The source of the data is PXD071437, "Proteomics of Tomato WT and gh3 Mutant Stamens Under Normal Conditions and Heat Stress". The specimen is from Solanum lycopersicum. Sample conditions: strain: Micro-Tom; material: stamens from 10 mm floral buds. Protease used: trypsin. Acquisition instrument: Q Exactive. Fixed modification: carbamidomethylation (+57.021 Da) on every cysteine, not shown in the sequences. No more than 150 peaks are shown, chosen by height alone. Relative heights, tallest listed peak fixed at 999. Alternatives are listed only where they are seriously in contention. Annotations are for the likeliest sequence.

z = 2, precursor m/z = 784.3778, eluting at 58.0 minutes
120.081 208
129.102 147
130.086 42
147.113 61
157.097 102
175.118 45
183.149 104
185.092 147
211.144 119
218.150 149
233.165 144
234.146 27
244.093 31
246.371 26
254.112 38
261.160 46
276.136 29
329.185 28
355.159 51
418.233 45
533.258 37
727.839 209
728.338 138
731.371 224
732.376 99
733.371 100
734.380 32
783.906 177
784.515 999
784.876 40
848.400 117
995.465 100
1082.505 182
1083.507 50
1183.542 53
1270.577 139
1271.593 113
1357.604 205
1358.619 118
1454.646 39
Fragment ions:
* 147.11 = y1
* 218.15 = y2
* 418.23 = y4
* 533.26 = y5
* 733.37 = y7
* 848.40 = y8
* 995.47 = y9
* 1082.51 = y10
* 1183.54 = y11
* 1270.58 = y12
* 1357.60 = y13
* 1454.65 = y14
* 727.84 = y14^2+
* 211.14 = b2
* 129.10 = y1-18
* 130.09 = y1-17
* 329.19 = y3-18
* 183.15 = a2
* 157.10 = int PS-28
* 185.09 = int PS
* 120.08 = immonium F
* 728.34 = y14^2+ isotope
* 734.38 = y7 isotope
* 1083.51 = y10 isotope
Match: IPSSTSFDSLDAEAK (confidence 99%)
Modified residues: none | Molecular formula: C67H106N16O27 | Theoretical neutral mass: 1566.7413 Da | Precursor mass error: -0.2 ppm | Share of listed intensity explained: 54% | Backbone bonds with an ion: 12 of 14 | Protein match: 4-alpha-glucanotransferase (LOC101250983, A0A3Q7GX01) | Protein positions: 546-560 | Species: Solanum lycopersicum | Observed mass: 1566.741 Da | Order taken from the database: S9-L10, A12-E13